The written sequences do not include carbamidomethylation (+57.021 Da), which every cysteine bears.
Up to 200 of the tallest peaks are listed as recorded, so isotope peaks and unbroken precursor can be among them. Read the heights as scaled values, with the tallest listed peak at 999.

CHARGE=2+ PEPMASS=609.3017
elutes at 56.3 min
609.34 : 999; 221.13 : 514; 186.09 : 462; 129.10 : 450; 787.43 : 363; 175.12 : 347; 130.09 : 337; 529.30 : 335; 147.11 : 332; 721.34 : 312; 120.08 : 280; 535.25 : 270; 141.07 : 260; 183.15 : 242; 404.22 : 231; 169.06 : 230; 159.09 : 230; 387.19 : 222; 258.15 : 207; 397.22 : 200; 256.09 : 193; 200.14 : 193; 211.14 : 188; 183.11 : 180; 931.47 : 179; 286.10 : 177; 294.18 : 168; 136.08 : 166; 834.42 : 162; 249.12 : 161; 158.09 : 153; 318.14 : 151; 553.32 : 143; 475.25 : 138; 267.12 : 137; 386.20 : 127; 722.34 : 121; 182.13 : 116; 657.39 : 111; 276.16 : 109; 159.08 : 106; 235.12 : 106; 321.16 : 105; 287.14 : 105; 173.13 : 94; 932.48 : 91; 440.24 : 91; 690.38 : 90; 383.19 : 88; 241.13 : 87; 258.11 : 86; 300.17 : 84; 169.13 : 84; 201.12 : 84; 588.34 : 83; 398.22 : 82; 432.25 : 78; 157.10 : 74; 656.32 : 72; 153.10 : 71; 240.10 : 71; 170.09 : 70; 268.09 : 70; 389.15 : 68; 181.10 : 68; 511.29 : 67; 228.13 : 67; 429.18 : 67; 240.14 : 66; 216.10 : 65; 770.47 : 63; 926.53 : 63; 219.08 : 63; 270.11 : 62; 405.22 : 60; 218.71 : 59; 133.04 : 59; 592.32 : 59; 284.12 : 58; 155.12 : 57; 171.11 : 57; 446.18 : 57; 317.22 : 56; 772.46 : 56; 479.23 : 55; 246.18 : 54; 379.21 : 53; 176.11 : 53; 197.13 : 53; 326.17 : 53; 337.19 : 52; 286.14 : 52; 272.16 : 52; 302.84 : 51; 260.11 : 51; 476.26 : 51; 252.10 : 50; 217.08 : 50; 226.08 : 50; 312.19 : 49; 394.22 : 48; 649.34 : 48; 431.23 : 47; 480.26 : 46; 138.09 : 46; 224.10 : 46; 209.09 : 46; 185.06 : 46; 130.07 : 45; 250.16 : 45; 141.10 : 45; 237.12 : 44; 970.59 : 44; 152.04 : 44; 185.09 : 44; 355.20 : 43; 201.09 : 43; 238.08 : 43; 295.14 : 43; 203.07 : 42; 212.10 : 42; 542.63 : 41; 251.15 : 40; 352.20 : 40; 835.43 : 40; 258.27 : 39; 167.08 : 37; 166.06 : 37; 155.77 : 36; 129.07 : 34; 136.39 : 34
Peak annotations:
* 147.11 = y1 +K
* 276.16 = y2 +E
* 404.22 = y3 +Q
* 535.25 = y4 +M
* 721.34 = y5 +W
* 834.42 = y6 +L
* 931.47 = y7 +P
* 186.09 = b2 +AN
* 287.14 = b3 +T
* 129.10 = y1-H2O
* 130.09 = y1-NH3
* 258.15 = y2-H2O
* 386.20 = y3-H2O
* 387.19 = y3-NH3
* 169.06 = b2-NH3
* 270.11 = b3-NH3
* 158.09 = a2
* 389.15 = int. MQE
* 397.22 = int. PLW
* 446.18 = int. WMQ
* 656.32 = int. PLWMQ
* 159.09 = imm. W
* 398.22 = int. PLW 13C
* 405.22 = y3 13C
* 722.34 = y5 13C
Possible sequences:
1. ANTPLWMQEK 99%
Mods: none
Formula: C54H84N14O16S
Mass error: -1.8 ppm
Backbone bonds with an ion: 8 of 9
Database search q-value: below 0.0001
Neutral mass: 1216.589 Da

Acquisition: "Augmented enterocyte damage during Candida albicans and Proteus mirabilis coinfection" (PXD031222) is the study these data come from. Species listed for the study: Candida albicans and Proteus mirabilis HI4320. Sample details: strain: HI4320; medium: KBM cell culture medium; treatment: none (unconditioned medium); time: 5 h. Protease used: trypsin. The spectra were recorded on Q Exactive HF.